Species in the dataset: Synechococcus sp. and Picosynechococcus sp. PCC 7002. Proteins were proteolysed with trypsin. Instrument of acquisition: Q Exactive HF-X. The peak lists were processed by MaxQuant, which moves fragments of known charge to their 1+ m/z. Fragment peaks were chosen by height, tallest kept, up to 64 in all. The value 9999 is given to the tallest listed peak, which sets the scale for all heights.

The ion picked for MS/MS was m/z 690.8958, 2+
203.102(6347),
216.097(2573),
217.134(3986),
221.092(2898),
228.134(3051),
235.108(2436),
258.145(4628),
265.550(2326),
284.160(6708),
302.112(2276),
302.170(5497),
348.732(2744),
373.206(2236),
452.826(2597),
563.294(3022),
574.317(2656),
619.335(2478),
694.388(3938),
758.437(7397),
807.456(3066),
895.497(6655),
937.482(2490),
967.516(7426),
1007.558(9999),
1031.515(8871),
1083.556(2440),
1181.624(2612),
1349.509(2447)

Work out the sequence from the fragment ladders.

The precursor appears at m/z 690.8958 with charge 2+; its neutral mass is 1379.777 Da.

Series: y; read from: C-terminus; start: water plus a proton (19.018):
y 574.317: +555.299 = a stretch of undetermined residues
y 758.437: +184.120 = perhaps A + L/I (order unknown)
y 895.497: +137.060 = H
Subtracting the last y ion from MH+: 485.29 = a stretch of undetermined residues

b fragments, read from the N-terminus, starting with one proton (1.007):
b2 203.102: +202.095 = perhaps A + M, or T + T (order unknown)
b3 302.170: +99.068 = V
b4 373.206: +71.036 = A
b 694.388: +321.182 = a stretch of undetermined residues
b 1007.558: +313.170 = a stretch of undetermined residues
Mass difference, last b ion to MH+ minus H2O: 355.22 = a stretch of undetermined residues

Given the precursor mass, the b ion at 373.206 and the y ion at 895.497 break bonds that are 113.09 apart: L/I
Given the precursor mass, the b ion at 694.388 and the y ion at 758.437 break bonds that are 71.03 apart: A
Given the precursor mass, the b ion at 694.388 and the y ion at 574.317 break bonds that are 113.09 apart: L/I
Given the precursor mass, the b ion at 1007.558 and the y ion at 574.317 break bonds that are 200.08 apart: perhaps A + E (order unknown)

Sequence with mass gaps: <gap 202.095>VALHAL<gap 200.08><gap 355.22>. L = Leu or Ile.

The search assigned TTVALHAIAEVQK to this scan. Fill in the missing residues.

Gap 202.095 -> TT (202.095)
Gap 200.08 -> AE (200.080)
Gap 355.22 -> VQK (355.222)
Total: 1379.777 Da calculated, 1379.777 Da from the precursor.

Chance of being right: 99%
Peak annotations: b10 (1007.558), y7 (758.437), b3-H2O (284.160), y8 (895.497), b2 (203.102), b3 (302.170), y2-NH3 (258.145), b7 (694.388), int VQ (228.134), y5 (574.317), b4 (373.206)